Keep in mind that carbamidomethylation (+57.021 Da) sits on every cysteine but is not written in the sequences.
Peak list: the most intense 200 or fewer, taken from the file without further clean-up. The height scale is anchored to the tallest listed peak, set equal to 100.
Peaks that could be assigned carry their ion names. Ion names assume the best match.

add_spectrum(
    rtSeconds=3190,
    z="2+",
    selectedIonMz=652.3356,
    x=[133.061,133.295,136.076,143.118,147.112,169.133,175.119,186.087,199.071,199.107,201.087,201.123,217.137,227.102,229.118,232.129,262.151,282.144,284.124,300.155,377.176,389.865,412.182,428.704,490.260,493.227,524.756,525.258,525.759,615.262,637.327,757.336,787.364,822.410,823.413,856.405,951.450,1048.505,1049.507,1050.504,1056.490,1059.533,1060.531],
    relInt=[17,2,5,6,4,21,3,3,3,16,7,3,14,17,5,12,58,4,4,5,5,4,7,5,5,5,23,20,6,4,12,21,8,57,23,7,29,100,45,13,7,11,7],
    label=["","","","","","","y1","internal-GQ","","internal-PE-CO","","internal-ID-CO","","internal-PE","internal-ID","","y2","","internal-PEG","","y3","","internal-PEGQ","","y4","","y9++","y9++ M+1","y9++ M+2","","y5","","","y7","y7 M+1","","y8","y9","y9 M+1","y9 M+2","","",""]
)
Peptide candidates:
1. AAIPEGQFIDSR 0.99
Share of listed intensity explained: 72%
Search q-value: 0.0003
Cleavage: one end was not made by the enzyme

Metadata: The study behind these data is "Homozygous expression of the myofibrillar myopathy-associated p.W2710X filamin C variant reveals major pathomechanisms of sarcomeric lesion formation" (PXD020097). Origin (species): Mus musculus. Laser microdissection of type I and II soleus fiber sarcoplasm; formic acid lysis, reduction/alkylation, tryptic digestion; ~200 ng peptides on UltiMate 3000 nano LC coupled to Q Exactive, label-free DDA; Mascot search, spectral counting. Sample details: material: soleus muscle fiber sarcoplasm, laser-microdissected; extract: tryptic digest. Proteins were digested with trypsin. What were the spectra measured on? Q Exactive.